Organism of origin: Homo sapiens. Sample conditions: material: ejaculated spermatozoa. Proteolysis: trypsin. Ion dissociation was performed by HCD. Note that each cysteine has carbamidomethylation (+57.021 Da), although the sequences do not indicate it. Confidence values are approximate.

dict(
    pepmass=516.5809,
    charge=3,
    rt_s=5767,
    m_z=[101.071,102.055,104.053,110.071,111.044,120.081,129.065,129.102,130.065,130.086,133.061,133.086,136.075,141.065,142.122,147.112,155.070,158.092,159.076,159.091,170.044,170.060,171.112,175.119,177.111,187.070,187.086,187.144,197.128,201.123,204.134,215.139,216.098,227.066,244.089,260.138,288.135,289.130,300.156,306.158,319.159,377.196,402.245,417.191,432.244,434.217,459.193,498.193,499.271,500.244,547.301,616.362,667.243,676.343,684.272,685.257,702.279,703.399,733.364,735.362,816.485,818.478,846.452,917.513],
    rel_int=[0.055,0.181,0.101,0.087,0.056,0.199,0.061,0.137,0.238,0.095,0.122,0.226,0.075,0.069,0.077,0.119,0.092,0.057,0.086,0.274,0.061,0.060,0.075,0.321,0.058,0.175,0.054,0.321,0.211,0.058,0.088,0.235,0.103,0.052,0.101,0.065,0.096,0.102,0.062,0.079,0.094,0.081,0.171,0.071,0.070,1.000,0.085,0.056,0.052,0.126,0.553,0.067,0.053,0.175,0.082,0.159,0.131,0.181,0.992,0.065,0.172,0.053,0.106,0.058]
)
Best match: DQNTGWIGELGAMR
Est. probability: 0.99
Alternative assignments: none
Elemental formula: C65H102N20O22S
Calculated monoisotopic mass: 1546.7198 Da
Measured neutral mass: 1546.721 Da
Stretches of unproven order: D1-Q2, N3-W6
Marked peaks: 101.071 is Q immonium | 102.055 is E immonium | 104.053 is M immonium | 129.065 is internal GA | 141.065 is internal TG-H2O | 158.092 is y1-NH3 | 159.076 is internal TG | 159.091 is W immonium | 171.112 is internal IG | 175.119 is y1 | 187.070 is internal GE | 216.098 is a2 | 227.066 is b2-NH3 | 244.089 is b2 | 289.130 is y2-NH3 | 300.156 is internal IGE | 306.158 is y2 | 377.196 is y3 | 417.191 is y4-NH3 | 434.217 is y4 | 498.193 is b5-H2O | 547.301 is y5 | 676.343 is y6 | 684.272 is b6-H2O | 685.257 is b6-NH3 | 702.279 is b6 | 733.364 is y7 | 846.452 is y8